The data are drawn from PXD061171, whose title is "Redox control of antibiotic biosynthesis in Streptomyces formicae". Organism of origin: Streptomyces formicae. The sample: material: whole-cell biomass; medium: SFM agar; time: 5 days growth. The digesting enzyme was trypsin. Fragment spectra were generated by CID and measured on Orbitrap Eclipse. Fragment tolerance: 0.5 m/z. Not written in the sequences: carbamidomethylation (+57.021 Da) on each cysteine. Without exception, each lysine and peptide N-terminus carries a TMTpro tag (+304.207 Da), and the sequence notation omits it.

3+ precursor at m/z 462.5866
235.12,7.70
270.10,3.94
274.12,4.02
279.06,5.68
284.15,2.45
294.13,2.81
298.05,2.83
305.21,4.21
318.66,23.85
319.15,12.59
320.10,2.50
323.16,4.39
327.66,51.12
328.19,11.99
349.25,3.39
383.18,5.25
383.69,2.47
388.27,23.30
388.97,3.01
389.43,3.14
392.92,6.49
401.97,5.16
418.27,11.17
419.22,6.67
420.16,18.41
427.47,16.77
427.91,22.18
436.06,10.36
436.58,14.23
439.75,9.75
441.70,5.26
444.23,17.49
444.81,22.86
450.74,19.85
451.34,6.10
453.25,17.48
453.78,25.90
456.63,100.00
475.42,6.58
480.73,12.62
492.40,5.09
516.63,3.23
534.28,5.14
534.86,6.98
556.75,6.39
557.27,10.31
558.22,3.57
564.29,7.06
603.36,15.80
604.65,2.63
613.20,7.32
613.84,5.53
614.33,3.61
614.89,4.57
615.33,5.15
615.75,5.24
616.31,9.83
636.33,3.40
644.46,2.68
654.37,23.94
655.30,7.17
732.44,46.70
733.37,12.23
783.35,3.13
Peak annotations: y6-H2O++ (318.66) | y3 (319.15) | y6++ (327.66) | b1 (418.27) | y4 (420.16) | b7++ (534.28) | y5 (557.27) | y5 M+1 (558.22) | b3 (603.36) | y6 (654.37) | y6 M+1 (655.30) | b4 (732.44) | b4 M+1 (733.37) | y7 (783.35)
Rank 1: LGQEPHTGSR
Confidence: confident
Modified residues: only the fixed ones
Chemical formula: C52[13C]7H97N17[15N]2O19
Share of listed intensity explained: 33%
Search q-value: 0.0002
Protein: Uncharacterized protein (KY5_6286, A0A291QIJ6)
Position in protein: 10-19
Organism: Streptomyces formicae
Order taken from the database: G2-Q3, G8-R10